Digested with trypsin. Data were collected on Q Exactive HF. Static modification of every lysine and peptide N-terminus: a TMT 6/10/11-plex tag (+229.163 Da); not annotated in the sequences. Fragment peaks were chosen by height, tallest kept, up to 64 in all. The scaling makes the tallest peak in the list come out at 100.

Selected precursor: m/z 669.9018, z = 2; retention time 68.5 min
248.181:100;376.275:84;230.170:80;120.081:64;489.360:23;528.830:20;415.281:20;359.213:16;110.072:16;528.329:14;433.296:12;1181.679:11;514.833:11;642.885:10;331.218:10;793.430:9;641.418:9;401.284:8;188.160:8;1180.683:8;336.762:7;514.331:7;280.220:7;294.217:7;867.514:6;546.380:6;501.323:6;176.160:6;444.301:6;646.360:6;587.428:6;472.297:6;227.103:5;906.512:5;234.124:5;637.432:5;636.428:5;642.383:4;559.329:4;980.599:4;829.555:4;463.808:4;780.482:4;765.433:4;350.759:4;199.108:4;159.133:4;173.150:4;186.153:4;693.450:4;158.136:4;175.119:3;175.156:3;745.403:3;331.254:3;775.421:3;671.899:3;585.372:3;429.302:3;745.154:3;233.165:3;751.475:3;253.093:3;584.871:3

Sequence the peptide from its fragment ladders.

The precursor m/z of 669.9018 at charge 2+ translates to a neutral mass of 1337.789 Da.

y series, reading in from the C-terminus, initial value water plus a proton (19.018):
y1 376.275: +357.257 = K(+229.16)
y2 433.296: +57.021 = G
y3 546.380: +113.084 = L/I
y4 693.450: +147.070 = F
y5 780.482: +87.032 = S
y6 867.514: +87.032 = S
y7 980.599: +113.085 = L/I
Mass difference, last y ion to MH+: 358.20 = E with the terminal +229.16

b series (read from the N-terminus; start 1.007, a proton):
b1 359.213: +358.206 = E with the terminal +229.16
b2 472.297: +113.084 = L/I
b3 559.329: +87.032 = S
b4 646.360: +87.031 = S
b5 793.430: +147.070 = F
b6 906.512: +113.082 = L/I
What is left from the last b ion to MH+ less water: 414.27 = perhaps G + K(+229.16) (order unknown)

The matching peptide is ELSSFIGK; 1337.796 Da is its calculated mass. The ladders do not distinguish L from I.

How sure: confident
Fragment assignments: imm. F at 120.081, cleaved tag at 230.170, a1+ at 331.218, b1+ at 359.213, y1+ at 376.275, y2-H2O+ at 415.281, y2+ at 433.296, a2+ at 444.301, b2+ at 472.297, y3+ at 546.380, b3+ at 559.329, b4+ at 646.360, y4+ at 693.450, a5+ at 765.433, b5-H2O+ at 775.421, y5+ at 780.482, b5+ at 793.430, y6+ at 867.514, b6+ at 906.512, y7+ at 980.599